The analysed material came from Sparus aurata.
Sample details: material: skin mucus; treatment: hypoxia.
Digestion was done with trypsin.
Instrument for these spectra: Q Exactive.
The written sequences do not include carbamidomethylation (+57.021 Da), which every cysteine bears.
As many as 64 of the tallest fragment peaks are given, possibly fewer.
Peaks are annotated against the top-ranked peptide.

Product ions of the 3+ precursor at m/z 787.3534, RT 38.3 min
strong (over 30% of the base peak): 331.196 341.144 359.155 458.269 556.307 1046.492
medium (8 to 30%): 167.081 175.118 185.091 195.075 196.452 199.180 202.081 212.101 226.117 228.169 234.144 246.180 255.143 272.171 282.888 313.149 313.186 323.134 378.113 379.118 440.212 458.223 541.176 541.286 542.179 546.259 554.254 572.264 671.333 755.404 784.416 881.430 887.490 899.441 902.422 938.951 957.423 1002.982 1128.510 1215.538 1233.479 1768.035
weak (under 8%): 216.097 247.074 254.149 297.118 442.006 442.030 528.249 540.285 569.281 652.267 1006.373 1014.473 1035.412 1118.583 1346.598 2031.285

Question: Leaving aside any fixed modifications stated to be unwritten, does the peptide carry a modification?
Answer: Negative.

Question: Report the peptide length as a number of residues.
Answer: Length: 23 residues.

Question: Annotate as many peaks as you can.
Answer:
234.144: y2 +SK
331.196: y3 +P
556.307: y5 +PQ
671.333: y6 +D
784.416: y7 +L
899.441: y8 +D
1014.473: y9 +D
1128.510: y10 +N
1215.538: y11 +S
359.155: b3 +ETQ
458.223: b4 +V
572.264: b5 +N
957.423: b10
313.186: y3-H2O
881.430: y8-H2O
341.144: b3-H2O
440.212: b4-H2O
554.254: b5-H2O
167.081: int(PS-H2O)
185.091: int(PS)
202.081: int(SN)
212.101: int(NP)
226.117: int(PQ)
313.149: int(QPS)

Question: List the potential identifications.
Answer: ETQVNPSSGGSTSNDDLDPQPSK
Reliability: high

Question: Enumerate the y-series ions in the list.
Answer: y2, y3, y5, y6, y7, y8, y9, y10 and y11.

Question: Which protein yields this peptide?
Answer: Proline rich mitotic checkpoint control factor (PRCC, A0A671VWI3), residues 54 to 76.

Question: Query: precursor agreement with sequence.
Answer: The calculated m/z is 787.3543, so the error is -1.2 ppm.

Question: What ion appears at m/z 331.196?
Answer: The ion observed at m/z 331.196 is y3. It represents the last 3 residues (PSK), charge 1+.